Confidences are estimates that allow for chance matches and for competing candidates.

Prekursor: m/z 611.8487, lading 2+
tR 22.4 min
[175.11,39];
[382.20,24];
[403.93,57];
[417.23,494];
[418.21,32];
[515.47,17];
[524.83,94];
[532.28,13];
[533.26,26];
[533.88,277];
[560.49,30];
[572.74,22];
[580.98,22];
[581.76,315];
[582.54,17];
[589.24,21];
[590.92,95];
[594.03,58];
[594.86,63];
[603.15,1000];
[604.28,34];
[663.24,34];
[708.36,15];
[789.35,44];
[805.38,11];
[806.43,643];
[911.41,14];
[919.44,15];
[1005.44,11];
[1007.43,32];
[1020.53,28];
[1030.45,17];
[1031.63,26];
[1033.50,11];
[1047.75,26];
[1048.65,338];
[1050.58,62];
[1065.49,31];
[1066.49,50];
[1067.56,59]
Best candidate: [TMTpro]-VRMDLER
P(correct): 0.99
Modifications: a TMTpro tag on the N-terminus | Precursor mass error: +0.3 ppm | Order taken from the database: V1-R2, M3-D4
Peak identities: 175.11 [y1] | 417.23 [y3] | 560.49 [b2] | 806.43 [b4] | 919.44 [b5] | 1048.65 [b6] | 524.83 [b6 2+] | 789.35 [b4-NH3] | 1031.63 [b6-NH3] | 1020.53 [a6] | 603.15 [p-H2O 2+] | 418.21 [y3 M+1]

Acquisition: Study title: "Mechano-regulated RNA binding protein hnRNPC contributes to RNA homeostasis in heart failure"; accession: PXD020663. The sample derives from Homo sapiens. FASP tryptic digestion, TMTpro 16-plex or TMT 10-plex labelling, basic reversed-phase prefractionation into 10 concatenated fractions, nanoLC on C18 Orbitrap Fusion Lumos, data-dependent SPS-MS3 reporter quantitation. Peptides were produced with trypsin as the protease. Fragmentation: CID; instrument: Orbitrap Fusion Lumos. Fragment tolerance: 0.5 m/z.